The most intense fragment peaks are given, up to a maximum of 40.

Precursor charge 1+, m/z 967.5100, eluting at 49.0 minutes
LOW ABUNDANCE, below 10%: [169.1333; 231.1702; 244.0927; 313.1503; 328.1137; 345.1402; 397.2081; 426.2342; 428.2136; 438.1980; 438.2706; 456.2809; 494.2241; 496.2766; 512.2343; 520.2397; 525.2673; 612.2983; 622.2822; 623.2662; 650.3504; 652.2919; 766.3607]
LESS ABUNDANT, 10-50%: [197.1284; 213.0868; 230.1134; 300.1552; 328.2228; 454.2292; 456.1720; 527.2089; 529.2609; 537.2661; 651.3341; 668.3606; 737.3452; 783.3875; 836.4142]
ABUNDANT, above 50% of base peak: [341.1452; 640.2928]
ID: IADPDQPVL
Probability: 0.99
PTMs: none | Precursor error: +0.5 ppm | Share of listed intensity explained: 83% | From protein: Tetratricopeptide repeat protein 13 (TTC13, Q8NBP0) | Order not shown by the fragments: I1-A2
Fragment assignments: 169.1333 -> int PV-CO, 197.1284 -> int PV, 213.0868 -> int DP, 231.1702 -> y2, 244.0927 -> int DQ, 300.1552 -> b3, 328.1137 -> int DPD, 328.2228 -> y3, 341.1452 -> int PDQ, 397.2081 -> b4, 438.1980 -> int PDQP, 438.2706 -> y4-H2O, 456.1720 -> int DPDQ, 456.2809 -> y4, 494.2241 -> b5-H2O, 512.2343 -> b5, 537.2661 -> int PDQPV, 612.2983 -> a6, 622.2822 -> b6-H2O, 623.2662 -> b6-NH3, 640.2928 -> b6, 650.3504 -> y6-H2O, 651.3341 -> y6-NH3, 668.3606 -> y6, 737.3452 -> b7, 766.3607 -> y7-NH3, 783.3875 -> y7, 836.4142 -> b8

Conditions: The sample was taken from Homo sapiens. W6/32 immunoprecipitation of MHC class I from CHAPS lysates, TFA elution, split onto C18 Sep-Pak with 5/20/35/50% ACN or sequential elution, C18 desalting; nanoLC (EASY-nLC 1200, C18-AQ, 44 min) on Orbitrap Exploris 480 / Q Exactive, DDA. The workflow contained no protease digestion step. Precursors were fragmented using HCD.